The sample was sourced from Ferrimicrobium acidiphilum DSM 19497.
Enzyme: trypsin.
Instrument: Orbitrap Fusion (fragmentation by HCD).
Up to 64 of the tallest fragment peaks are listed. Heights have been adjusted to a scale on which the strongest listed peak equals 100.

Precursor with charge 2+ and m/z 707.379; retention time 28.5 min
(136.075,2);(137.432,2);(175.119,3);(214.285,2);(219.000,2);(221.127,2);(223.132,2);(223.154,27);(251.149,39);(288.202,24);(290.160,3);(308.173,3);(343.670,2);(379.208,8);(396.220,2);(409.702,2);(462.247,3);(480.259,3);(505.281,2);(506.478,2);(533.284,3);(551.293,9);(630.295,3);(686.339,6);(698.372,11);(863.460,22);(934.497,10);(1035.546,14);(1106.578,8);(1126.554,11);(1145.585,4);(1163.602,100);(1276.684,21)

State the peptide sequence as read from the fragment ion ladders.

The 2+ precursor at m/z 707.379 corresponds to a neutral mass of 1412.743 Da.

y series from the C-terminal end, starting value H2O + H+ (19.018):
y1 175.119: +156.101 = R
y2 288.202: +113.083 = L/I
y ion 863.460: +575.258 = a gap that this step does not resolve
y ion 934.497: +71.037 = A
y ion 1035.546: +101.049 = T
y ion 1106.578: +71.032 = A
y ion 1163.602: +57.024 = G
y ion 1276.684: +113.082 = L/I
Interval from the last y ion to the full peptide (MH+): 137.07 = H

From a start of one proton (1.007), the b ions read from the N-terminal end:
b2 251.149: +250.142 = tentatively H + L/I, order unknown
b3 308.173: +57.024 = G
b4 379.208: +71.035 = A
b5 480.259: +101.051 = T
b6 551.293: +71.034 = A
b ion 1126.554: +575.261 = a gap that this step does not resolve
Step from the final b ion to the whole peptide (MH+ - H2O): 269.19 = tentatively L/I + R, order unknown

Result: HLGATA[gap 575.261]LR, incomplete where a mass is shown. Leu and Ile weigh the same, so both are written L.

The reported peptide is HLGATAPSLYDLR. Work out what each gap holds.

Gap 575.261 -> PSLYD (575.259)
Its calculated mass is 1412.741 Da, and the precursor gives 1412.743.

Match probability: 0.99
Fragment annotation:
1163.602: y(11)
251.149: b(2)
223.154: a(2)
288.202: y(2)
863.460: y(7)
1276.684: y(12)
1035.546: y(9)
1126.554: b(11)
698.372: precursor-H2O^2+
934.497: y(8)
551.293: b(6)
1106.578: y(10)
379.208: b(4)
1145.585: y(11)-H2O
175.119: y(1)
462.247: b(5)-H2O
290.160: b(3)-H2O
533.284: b(6)-H2O
308.173: b(3)
480.259: b(5)
136.075: imm. Y